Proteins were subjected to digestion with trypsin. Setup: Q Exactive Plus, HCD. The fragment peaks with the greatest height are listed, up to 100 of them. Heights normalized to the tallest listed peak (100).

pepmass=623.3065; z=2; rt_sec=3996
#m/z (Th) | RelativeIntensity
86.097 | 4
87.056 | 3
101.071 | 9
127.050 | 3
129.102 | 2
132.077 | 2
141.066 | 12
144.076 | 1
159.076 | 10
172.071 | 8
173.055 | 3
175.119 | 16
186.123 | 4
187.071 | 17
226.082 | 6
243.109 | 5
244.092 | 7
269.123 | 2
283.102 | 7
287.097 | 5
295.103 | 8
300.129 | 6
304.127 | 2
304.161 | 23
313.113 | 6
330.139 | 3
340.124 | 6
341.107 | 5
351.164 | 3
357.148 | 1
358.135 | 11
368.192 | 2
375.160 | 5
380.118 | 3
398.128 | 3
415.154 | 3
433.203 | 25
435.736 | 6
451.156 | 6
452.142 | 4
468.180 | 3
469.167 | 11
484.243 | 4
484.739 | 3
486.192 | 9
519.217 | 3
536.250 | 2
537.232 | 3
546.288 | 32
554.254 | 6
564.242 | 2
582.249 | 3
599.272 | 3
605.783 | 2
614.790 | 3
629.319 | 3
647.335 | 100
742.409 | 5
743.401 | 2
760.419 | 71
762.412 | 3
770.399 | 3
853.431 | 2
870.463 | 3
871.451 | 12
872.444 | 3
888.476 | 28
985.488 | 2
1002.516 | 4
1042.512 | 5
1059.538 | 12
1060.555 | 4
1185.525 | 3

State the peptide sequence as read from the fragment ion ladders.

The neutral mass of the precursor (m/z 623.3065, 2+) is 1244.598 Da.

y ions read from the C-terminal end; the starting point is water plus a proton (19.018):
y1 175.119: +156.101 = R
y2 304.161: +129.042 = E
y3 433.203: +129.042 = E
y4 546.288: +113.085 = L/I
y5 647.335: +101.047 = T
y6 760.419: +113.084 = L/I
y7 888.476: +128.057 = Q
y8 1002.516: +114.040 = N
y9 1059.538: +57.022 = G
From the end of the y ladder to the whole peptide (MH+): 186.07 = a gap, perhaps W, or A + D, or E + G

With a proton (1.007) as the starting point, the b ladder from the N-terminus reads:
b ion 187.071: +186.064 = a gap, perhaps W, or A + D, or E + G
b ion 244.092: +57.021 = G
b ion 358.135: +114.043 = N
b ion 486.192: +128.057 = Q
b ion 599.272: +113.080 = L/I

Combined: [186.064 Da]GNQLTLEER. These steps give only the mass of each gap. I and L are not distinguished.

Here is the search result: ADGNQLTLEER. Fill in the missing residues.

186.064: AD, 186.064 by calculation
Its calculated mass is 1244.600 Da, and the precursor gives 1244.598.

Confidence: confident
Peak assignments:
imm L/I: 86.097
imm N: 87.056
imm Q: 101.071
int. GN-CO: 144.076
a(2): 159.076
int. GN: 172.071
int. DG: 173.055
y(1): 175.119
b(2): 187.071
b(3)-H2O: 226.082
int. NQ: 243.109
b(3): 244.092
int. DGN: 287.097
int. GNQ: 300.129
y(2): 304.161
a(4): 330.139
b(4)-H2O: 340.124
b(4)-NH3: 341.107
b(4): 358.135
int. DGNQ: 415.154
y(3): 433.203
y(7)-H2O++: 435.736
b(5)-H2O: 468.180
b(5)-NH3: 469.167
b(5): 486.192
y(4): 546.288
b(6)-NH3: 582.249
b(6): 599.272
precursor-NH3++: 614.790
y(5)-H2O: 629.319
y(5): 647.335
y(6)-H2O: 742.409
y(6): 760.419
y(7)-H2O: 870.463
y(7)-NH3: 871.451
y(7): 888.476
y(8)-NH3: 985.488
y(8): 1002.516
y(9)-NH3: 1042.512
y(9): 1059.538